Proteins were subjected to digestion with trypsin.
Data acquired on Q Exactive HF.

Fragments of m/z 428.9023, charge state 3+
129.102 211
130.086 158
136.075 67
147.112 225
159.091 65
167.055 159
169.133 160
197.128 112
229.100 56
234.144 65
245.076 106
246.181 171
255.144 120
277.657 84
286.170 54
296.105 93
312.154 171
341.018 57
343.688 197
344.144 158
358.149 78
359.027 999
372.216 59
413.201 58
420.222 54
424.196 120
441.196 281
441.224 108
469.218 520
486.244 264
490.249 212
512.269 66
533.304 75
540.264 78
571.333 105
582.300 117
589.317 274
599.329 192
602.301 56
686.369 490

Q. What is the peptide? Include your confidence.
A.
1. KWGNIPVDEVK 99%

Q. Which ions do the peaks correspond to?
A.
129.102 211 y1-H2O
130.086 158 y1-NH3
136.075 67 none
147.112 225 y1
159.091 65 Imm-W
167.055 159 none
169.133 160 int PV-CO
197.128 112 int PV
229.100 56 none
234.144 65 none
245.076 106 int DE
246.181 171 y2
255.144 120 none
277.657 84 none
286.170 54 none
296.105 93 none
312.154 171 int PVD
341.018 57 none
343.688 197 y6(2+)
344.144 158 int VDE
358.149 78 int WGN
359.027 999 none
372.216 59 none
413.201 58 none
420.222 54 none
424.196 120 none
441.196 281 int PVDE
441.224 108 none
469.218 520 b4-NH3
486.244 264 b4
490.249 212 y4
512.269 66 none
533.304 75 none
540.264 78 int PVDEV
571.333 105 a5
582.300 117 b5-NH3
589.317 274 y5
599.329 192 b5
602.301 56 none
686.369 490 y6

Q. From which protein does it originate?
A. Uncharacterized protein LOC116302668 (LOC116302668, A0A6P8IM20, Actinia tenebrosa), residues 153 to 163.